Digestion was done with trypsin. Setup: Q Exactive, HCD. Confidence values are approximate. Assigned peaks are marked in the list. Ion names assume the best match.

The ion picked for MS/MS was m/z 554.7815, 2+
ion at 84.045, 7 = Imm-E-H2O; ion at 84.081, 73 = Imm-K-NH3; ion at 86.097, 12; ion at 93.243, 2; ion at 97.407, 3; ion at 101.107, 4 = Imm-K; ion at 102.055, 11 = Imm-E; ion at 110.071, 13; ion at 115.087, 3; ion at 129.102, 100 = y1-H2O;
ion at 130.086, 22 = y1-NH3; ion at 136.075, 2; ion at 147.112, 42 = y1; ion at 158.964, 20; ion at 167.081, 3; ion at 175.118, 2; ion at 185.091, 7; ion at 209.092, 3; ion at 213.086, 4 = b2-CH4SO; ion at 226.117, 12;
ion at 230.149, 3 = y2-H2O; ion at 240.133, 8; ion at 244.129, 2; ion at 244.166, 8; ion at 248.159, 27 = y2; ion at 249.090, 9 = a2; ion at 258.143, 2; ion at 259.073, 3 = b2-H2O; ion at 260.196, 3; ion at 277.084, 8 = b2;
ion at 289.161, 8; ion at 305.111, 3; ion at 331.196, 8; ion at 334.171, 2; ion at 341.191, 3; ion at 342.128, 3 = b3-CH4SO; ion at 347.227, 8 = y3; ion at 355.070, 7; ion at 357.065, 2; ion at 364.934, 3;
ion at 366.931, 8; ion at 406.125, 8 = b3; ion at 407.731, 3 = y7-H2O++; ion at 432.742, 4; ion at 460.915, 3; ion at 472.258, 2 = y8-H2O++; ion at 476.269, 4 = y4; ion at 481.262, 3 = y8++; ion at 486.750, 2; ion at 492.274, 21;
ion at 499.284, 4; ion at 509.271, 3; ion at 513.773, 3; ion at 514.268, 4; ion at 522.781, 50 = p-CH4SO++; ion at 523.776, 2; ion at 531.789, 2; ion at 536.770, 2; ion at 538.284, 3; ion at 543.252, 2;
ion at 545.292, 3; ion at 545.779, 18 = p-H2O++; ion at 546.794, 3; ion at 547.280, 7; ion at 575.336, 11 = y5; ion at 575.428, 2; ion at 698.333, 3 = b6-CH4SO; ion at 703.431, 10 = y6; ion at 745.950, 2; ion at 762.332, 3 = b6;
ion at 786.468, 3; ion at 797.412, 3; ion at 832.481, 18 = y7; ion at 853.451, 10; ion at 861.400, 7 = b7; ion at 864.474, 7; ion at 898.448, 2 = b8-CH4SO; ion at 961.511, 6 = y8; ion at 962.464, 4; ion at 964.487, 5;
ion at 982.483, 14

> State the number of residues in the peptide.
9 amino acid residues.

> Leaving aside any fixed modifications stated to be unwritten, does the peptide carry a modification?
Yes, it has oxidation on M1.

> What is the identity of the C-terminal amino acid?
That is lysine (K).

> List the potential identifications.
M[Oxidation]EEKVEVTK
Confidence in the match: secure
Alternatives: none

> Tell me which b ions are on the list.
b2, b3, b6 and b7.

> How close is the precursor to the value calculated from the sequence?
Calc. m/z 554.7814, error +0.2 ppm.

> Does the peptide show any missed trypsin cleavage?
Missed sites: 1, after K4.